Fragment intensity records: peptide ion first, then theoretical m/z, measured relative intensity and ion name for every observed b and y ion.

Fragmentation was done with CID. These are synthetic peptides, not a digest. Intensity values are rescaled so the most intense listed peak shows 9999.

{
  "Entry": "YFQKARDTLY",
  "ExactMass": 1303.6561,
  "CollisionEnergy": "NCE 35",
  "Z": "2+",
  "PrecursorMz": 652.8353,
  "mz": [295.165,311.139,319.668,334.174,396.213,433.740,439.198,455.233,497.769,505.756,511.240,562.298,567.293,571.304,638.330,667.341,738.378,794.431,866.473,909.458,994.532,1010.505,1123.589,1141.600],
  "intensity": [832,2345,63,54,1063,310,1688,1349,1454,1258,308,9999,540,4416,1211,2658,6767,985,5331,3486,2558,1147,867,151],
  "ion": ["y2+","b2+","b5++","y5++","y3+","y7++","b3+","b7++","y8++","b8++","y4+","b9++","b4+","y9++","b5+","y5+","y6+","b6+","y7+","b7+","y8+","b8+","b9+","y9+"]
}

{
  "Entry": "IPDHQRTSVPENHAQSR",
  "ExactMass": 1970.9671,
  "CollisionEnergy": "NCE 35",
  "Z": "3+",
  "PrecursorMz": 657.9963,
  "mz": [211.144,231.127,232.119,262.151,299.656,326.171,356.678,374.198,390.210,421.199,424.722,461.247,463.230,468.238,469.726,517.773,519.260,566.299,591.289,598.306,613.300,630.820,687.842,691.350,712.349,755.379,756.371,791.890,823.909,841.391,848.437,855.919,881.422,899.435,929.949,935.469,938.444,1034.538,1037.512,1124.544,1131.591,1225.592,1260.633,1374.676],
  "intensity": [145,12,37,230,468,738,1462,146,518,70,113,3505,256,1288,9999,4290,432,346,557,1319,1272,1354,1256,801,1719,1768,1230,618,6547,900,182,428,6148,319,4324,287,7109,4135,223,124,13,91,297,113],
  "ion": ["b2+","y4++","b4++","y2+","y5++","b3+","y6++","b6++","y3+","y7++","b7++","y4+","b4+","b8++","y8++","b9++","y9++","b10++","b5+","y5+","y11++","b11++","b12++","y12++","y6+","y13++","b13++","b14++","y14++","y7+","b7+","b15++","y15++","b16++","y16++","b8+","y8+","b9+","y9+","y10+","b10+","y11+","b11+","b12+"]
}

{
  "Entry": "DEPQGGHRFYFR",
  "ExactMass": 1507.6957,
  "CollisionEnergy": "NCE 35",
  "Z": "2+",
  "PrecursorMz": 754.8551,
  "mz": [245.077,322.187,342.130,361.149,439.199,463.243,470.188,485.251,491.754,512.733,520.265,527.210,584.231,584.294,594.265,632.820,667.799,697.342,721.290,788.420,877.391,925.479,982.501,1024.459,1039.522,1167.581,1187.523,1264.633,1334.591,1393.676],
  "intensity": [16,58,4,10,27,100,43,77,66,29,92,45,80,80,69,7607,127,9999,57,53,73,35,26,43,25,8,42,7,260,2],
  "ion": ["b2+","y2+","b3+","b7++","b8++","y6++","b4+","y3+","y7++","b9++","y8++","b5+","b6+","y9++","b10++","y10++","b11++","y11++","b7+","y5+","b8+","y6+","y7+","b9+","y8+","y9+","b10+","y10+","b11+","y11+"]
}

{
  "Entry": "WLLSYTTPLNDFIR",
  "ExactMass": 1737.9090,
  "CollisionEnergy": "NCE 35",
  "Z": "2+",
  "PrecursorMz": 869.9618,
  "mz": [288.203,300.171,413.255,435.271,488.267,500.287,538.790,550.298,663.350,664.341,720.380,764.398,777.425,874.478,962.498,975.526,1075.582,1076.573,1189.625,1239.637,1304.652,1326.669,1439.753,1451.721,1552.837,1564.805],
  "intensity": [234,1484,1058,1632,72,545,62,1595,1278,1481,3281,1410,809,7612,70,7094,147,9999,282,3569,433,4499,2590,182,24,294],
  "ion": ["y2+","b2+","b3+","y3+","y8++","b4+","y9++","y4+","b5+","y5+","y12++","b6+","y6+","y7+","b8+","y8+","b9+","y9+","b10+","y10+","b11+","y11+","y12+","b12+","y13+","b13+"]
}

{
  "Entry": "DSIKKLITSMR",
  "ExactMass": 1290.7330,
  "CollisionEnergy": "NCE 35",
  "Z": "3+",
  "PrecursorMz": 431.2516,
  "mz": [175.119,197.099,203.066,222.626,247.623,304.165,306.159,316.150,343.216,360.707,393.191,399.758,444.245,450.282,488.802,493.798,494.239,545.344,559.318,572.340,588.860,607.323,685.424,720.407,798.508,848.502,899.556,986.588],
  "intensity": [1531,132,431,102,228,298,1178,431,683,707,9999,1329,294,405,1711,300,6357,1214,304,737,283,1074,497,440,64,182,4,2],
  "ion": ["y1+","y3++","b2+","b4++","y4++","y5++","y2+","b3+","b6++","y6++","y3+","b7++","b4+","b8++","y8++","b9++","y4+","y9++","b10++","b5+","y10++","y5+","b6+","y6+","b7+","y7+","b8+","b9+"]
}

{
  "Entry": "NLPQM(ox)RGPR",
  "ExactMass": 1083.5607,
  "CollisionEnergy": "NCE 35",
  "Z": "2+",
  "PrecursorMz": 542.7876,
  "mz": [175.119,228.134,243.151,272.172,325.187,329.193,380.698,407.205,429.224,453.246,455.732,485.294,485.766,600.281,632.330,756.382,760.388,813.404,857.441,910.456,970.525],
  "intensity": [1577,2235,255,2885,584,5371,2602,1109,9999,2032,2025,7314,7314,2282,3112,3381,619,1994,2519,2946,169],
  "ion": ["y1+","b2+","y4++","y2+","b3+","y3+","y6++","b7++","y7++","b4+","b8++","y4+","y8++","b5+","y5+","b6+","y6+","b7+","y7+","b8+","y8+"]
}